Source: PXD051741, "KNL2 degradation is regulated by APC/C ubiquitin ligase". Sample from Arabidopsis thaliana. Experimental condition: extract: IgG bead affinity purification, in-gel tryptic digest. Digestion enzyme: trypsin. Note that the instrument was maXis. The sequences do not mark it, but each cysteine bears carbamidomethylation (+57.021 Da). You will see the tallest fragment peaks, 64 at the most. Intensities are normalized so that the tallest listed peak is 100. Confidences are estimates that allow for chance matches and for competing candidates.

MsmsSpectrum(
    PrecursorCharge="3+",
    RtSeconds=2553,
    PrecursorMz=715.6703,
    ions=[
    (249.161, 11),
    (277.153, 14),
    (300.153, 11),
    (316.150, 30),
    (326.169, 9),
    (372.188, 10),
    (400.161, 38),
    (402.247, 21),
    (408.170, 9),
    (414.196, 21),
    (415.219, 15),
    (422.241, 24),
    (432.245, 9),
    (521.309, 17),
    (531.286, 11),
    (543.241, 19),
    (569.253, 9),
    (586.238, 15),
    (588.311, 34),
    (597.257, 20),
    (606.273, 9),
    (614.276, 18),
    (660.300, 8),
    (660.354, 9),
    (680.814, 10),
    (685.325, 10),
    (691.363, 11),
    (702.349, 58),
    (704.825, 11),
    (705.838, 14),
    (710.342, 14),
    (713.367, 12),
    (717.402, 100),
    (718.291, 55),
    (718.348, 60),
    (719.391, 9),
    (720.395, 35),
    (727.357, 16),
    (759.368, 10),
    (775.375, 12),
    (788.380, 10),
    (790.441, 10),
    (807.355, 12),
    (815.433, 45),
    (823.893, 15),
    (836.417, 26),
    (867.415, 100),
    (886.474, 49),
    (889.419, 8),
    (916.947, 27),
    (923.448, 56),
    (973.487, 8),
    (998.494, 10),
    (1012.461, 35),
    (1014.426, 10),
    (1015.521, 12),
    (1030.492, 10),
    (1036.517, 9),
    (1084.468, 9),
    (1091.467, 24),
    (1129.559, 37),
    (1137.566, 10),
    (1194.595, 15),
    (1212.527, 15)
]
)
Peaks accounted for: y3 422.241, y4 521.309, y7 836.417, y8 923.448, y9 1036.517, y10 1137.566, y11 1194.595, b2 277.153, y13-H2O 2+ 710.342, b11-H2O 1091.467, a2 249.161
Top candidate: YISSAGENEGTLSDEAVFQK (0.90)
Modified residues: none
Molecular formula: C92H141N23O36
Precursor mass error: -0.9 ppm
Share of listed intensity explained: 16%
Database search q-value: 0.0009
Observed mass: 2143.989 Da
Stretches of unproven order: Y1-I2, S3-E9, D14-A16, F18-K20
Further peaks fit a co-eluting peptide: DALNEALNGEVQR, 2+, precursor 714.86. Ions: b3 300.153, y3 402.247, b4 414.196, y4 531.286, b5 543.241, y5 588.311, b6 614.276, y6 702.349, b7 727.357, y7 815.433, y8 886.474, y9 1015.521, y10 1129.559